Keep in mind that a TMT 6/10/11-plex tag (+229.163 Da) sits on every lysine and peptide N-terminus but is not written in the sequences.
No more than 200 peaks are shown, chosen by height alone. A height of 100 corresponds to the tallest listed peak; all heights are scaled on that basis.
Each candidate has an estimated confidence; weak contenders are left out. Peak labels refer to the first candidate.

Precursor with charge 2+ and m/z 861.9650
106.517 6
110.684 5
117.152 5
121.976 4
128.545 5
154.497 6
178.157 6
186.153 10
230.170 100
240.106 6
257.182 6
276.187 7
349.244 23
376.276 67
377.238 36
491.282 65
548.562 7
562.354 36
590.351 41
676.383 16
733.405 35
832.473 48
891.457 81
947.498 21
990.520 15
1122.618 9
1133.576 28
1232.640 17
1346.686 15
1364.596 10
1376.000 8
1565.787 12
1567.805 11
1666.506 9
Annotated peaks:
230.170: intact tag
891.457: b5
376.276: y1
491.282: b2
832.473: y6
590.351: b3
377.238: b1
562.354: a3
733.405: y5
1133.576: y8
349.244: a1
947.498: y7
676.383: y4
1346.686: y10
990.520: b6
Candidate: FNVWDVGGQDK [0.99]
Intensity explained: 81%
Bonds covered: 8 of 10
Protein: ADP-ribosylation factor 6 (ARF6, A0A8C0PW09)
Organism: Canis lupus
Residues the ladder does not order: G8-D10

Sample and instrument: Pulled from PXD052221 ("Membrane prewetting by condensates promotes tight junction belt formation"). Source organism: Canis lupus familiaris. Conditions of this sample: strain: MDCK-II. Peptides were produced with trypsin as the protease. The instrument was Orbitrap Fusion Lumos.